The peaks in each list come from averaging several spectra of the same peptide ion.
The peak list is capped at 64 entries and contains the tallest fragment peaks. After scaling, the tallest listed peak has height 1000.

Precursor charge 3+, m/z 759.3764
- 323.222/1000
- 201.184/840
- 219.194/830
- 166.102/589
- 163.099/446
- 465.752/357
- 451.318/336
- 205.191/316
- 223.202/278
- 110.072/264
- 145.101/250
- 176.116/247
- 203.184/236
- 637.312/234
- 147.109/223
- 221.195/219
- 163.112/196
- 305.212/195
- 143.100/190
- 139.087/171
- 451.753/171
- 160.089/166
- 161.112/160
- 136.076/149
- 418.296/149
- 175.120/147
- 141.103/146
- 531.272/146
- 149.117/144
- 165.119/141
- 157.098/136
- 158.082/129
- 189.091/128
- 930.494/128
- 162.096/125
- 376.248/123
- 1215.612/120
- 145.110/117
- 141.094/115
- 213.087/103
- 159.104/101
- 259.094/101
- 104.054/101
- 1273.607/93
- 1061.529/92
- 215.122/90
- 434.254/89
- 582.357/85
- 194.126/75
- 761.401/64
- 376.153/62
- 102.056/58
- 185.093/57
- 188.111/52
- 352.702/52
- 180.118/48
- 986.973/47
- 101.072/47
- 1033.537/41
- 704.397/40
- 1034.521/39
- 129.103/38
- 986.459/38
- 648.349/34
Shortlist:
1) (+304.21)-ERNPEMPDYEEMK(+304.21), 99%
Modifications: an iTRAQ 8-plex tag on the N-terminus and an iTRAQ 8-plex tag on K13
Molecular formula: C83[13C]14H154N24[15N]2O32S2
Organism: Escherichia coli
Order not fixed by the main ion series: R2-N3, P4-E5, P7-D8, Y9-E11
Explained peaks: 465.752: b5(2+); 451.318: y1; 637.312: b8(2+); 305.212: cleaved tag; 136.076: Imm-Y; 531.272: b6(2+); 930.494: b5; 104.054: Imm-M; 1273.607: b8; 1061.529: b6; 434.254: b1; 582.357: y2; 102.056: Imm-E; 352.702: b3(2+); 1033.537: a6; 704.397: b3

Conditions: The sample was prepared from Escherichia coli. Method used for fragmentation: HCD.